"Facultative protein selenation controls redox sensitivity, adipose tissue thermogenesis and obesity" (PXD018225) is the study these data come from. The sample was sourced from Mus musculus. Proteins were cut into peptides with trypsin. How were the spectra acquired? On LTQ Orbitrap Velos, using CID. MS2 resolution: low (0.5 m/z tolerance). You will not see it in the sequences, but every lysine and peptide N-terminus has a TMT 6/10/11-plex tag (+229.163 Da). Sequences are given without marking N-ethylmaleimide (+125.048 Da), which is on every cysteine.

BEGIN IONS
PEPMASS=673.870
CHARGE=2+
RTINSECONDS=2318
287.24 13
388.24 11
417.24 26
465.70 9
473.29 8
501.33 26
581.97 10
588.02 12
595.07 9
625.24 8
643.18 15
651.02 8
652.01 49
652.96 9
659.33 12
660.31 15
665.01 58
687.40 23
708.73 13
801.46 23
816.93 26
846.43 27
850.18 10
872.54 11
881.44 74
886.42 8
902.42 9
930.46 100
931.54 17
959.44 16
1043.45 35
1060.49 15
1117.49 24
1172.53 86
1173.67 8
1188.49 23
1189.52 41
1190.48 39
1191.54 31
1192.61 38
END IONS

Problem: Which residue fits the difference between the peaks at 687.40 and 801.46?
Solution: The residue mass of asparagine (N) is 114.04, which matches the gap of 114.06.

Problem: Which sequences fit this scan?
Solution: GTLWNEIER (99%)

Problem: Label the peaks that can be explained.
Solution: 417.24 = y3; 660.31 = y5; 846.43 = y6; 959.44 = y7; 1060.49 = y8; 287.24 = b1; 388.24 = b2; 501.33 = b3; 687.40 = b4; 801.46 = b5; 930.46 = b6; 1043.45 = b7; 1172.53 = b8; 473.29 = a3; 665.01 = prec-18^2; 931.54 = b6 M+1; 1173.67 = b8 M+1

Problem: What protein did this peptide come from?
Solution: Serine/threonine-protein kinase 16 (Stk16, O88697), residues 104 to 112.